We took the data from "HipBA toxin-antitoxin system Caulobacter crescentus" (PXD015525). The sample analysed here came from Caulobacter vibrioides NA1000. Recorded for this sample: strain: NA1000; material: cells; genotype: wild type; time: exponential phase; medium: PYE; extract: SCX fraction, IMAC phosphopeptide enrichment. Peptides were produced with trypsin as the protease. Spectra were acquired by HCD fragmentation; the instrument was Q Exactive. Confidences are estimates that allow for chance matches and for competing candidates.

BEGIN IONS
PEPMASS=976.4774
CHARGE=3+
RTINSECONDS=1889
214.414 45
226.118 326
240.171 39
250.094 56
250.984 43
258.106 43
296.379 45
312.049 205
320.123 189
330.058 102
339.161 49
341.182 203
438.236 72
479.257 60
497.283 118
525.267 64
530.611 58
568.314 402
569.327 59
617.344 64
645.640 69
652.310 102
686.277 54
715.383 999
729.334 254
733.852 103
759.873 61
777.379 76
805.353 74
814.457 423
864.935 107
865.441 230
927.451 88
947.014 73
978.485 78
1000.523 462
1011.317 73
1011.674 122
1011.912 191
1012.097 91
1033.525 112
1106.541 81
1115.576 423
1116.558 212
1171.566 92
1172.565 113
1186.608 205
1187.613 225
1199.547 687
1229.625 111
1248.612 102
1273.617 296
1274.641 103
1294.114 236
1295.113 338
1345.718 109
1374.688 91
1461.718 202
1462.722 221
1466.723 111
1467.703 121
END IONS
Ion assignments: 341.182 is y3; 497.283 is y4; 568.314 is y5; 715.383 is y6; 814.457 is y7; 1000.523 is y8; 1115.576 is y9; 1186.608 is y10; 1273.617 is y11; 1374.688 is y12; 1461.718 is y13; 864.935 is y16^2; 320.123 is b3; 1199.547 is b10; 1466.723 is b13; 733.852 is b13^2; 777.379 is b14^2; 1294.114 is b23^2; 226.118 is y2-H2O; 1171.566 is b21-H2O^2; 1187.613 is y10 M+1; 1462.722 is y13 M+1
Peptide: GFDLDGYRFQPGLSTSADWVFARPQP, 99%
Modifications: none
Monoisotopic mass: 2926.4038 Da
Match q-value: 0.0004
From protein: UPF0246 protein CCNA_03496 (CCNA_03496, B8H5B6)
Taxon: Caulobacter vibrioides
Observed mass: 2926.410 Da